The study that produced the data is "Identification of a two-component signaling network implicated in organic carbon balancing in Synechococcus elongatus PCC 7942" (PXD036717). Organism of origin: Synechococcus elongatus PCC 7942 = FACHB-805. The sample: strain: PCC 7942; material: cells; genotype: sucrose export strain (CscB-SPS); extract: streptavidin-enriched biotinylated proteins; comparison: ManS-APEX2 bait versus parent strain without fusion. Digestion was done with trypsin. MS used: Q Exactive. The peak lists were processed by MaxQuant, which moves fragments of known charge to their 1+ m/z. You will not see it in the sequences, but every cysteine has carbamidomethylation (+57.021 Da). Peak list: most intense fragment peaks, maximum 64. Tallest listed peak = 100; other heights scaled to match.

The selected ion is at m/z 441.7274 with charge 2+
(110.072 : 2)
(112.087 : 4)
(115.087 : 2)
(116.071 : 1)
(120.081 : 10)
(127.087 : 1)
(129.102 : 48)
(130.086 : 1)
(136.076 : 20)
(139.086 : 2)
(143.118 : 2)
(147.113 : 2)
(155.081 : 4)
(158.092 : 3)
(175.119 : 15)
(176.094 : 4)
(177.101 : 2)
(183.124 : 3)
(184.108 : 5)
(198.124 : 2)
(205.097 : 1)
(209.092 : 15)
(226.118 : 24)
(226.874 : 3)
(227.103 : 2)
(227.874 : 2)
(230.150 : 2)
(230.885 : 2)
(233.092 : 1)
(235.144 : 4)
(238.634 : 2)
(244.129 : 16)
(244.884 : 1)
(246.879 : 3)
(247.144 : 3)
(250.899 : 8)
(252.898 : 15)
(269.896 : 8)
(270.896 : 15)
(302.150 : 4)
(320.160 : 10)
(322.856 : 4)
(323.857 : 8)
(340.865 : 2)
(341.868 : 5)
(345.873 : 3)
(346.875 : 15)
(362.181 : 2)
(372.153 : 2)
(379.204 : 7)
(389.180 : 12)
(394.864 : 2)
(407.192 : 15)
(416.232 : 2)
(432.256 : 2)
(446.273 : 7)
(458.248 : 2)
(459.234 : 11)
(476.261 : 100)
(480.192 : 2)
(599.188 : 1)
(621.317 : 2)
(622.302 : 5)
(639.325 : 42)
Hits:
1. DKYPGFR | 95%
Mods: none
Explained intensity: 56%
Backbone bonds with an ion: 3 of 6
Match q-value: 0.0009
Taxon: Synechococcus elongatus
Measured neutral mass: 881.440 Da
Annotation:
| m/z | ion |
|---|---|
| 175.119 | y1 |
| 476.261 | y4 |
| 238.634 | y4++ |
| 639.325 | y5 |
| 244.129 | b2 |
| 407.192 | b3 |
| 158.092 | y1-NH3 |
| 362.181 | y3-NH3 |
| 458.248 | y4-H2O |
| 459.234 | y4-NH3 |
| 622.302 | y5-NH3 |
| 226.118 | b2-H2O |
| 227.103 | b2-NH3 |
| 389.180 | b3-H2O |
| 127.087 | PG-CO internal |
| 155.081 | PG internal |
| 177.101 | GF-CO internal |
| 205.097 | GF internal |
| 302.150 | PGF internal |
| 112.087 | immonium R-NH3 |
| 120.081 | immonium F |
| 136.076 | immonium Y |